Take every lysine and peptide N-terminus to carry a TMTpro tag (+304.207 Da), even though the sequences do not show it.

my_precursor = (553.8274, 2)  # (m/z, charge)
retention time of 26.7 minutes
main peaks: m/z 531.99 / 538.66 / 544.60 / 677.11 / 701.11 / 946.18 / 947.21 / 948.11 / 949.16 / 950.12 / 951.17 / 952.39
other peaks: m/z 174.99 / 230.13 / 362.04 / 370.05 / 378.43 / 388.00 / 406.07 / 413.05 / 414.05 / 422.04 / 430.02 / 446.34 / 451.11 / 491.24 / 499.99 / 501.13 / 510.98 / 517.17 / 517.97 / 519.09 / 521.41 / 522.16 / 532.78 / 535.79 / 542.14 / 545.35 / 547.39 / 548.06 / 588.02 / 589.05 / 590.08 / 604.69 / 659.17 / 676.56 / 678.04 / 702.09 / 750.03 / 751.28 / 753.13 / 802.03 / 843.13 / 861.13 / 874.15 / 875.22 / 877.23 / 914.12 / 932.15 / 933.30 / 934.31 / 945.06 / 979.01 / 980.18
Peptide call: TIASPSAR - 99%
Elemental formula: C41[13C]7H84N12[15N]2O15
Bond coverage: 6 of 7
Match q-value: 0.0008
Measured neutral mass: 1105.640 Da
Stretches of unproven order: P5-S6
What each peak is: y1 = 174.99, b1 = 406.07, y4-NH3 = 413.05, y4-NH3 13C = 414.05, y4 = 430.02, a2 = 491.24, y5-NH3 = 499.99, b2-H2O = 501.13, y5 = 517.17, y5 13C = 517.97, b2 = 519.09, precursor-H2O^2 = 544.60, y6 = 588.02, y6 13C = 589.05, b3 = 590.08, b4-H2O = 659.17, b4 = 677.11, b4 13C = 678.04, y7 = 701.11, y7 13C = 702.09, b6-H2O = 843.13, b6 = 861.13, b7-H2O = 914.12, b7 = 932.15, b7 13C = 933.30

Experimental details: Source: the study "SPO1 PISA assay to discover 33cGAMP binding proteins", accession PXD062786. The specimen is from Bacillus phage SPO1. The sample: material: phage-infected cell lysate; extract: soluble protein after heat treatment (PISA); multiplexed conditions: buffer control, 3′3′-cGAMP 200 µM, 3′3′-cGG 200 µM; heat gradient 48–58 °C. enzyme=trypsin. Acquired on Orbitrap Eclipse with CID. Fragment masses are of low resolution, good to about 0.5 m/z.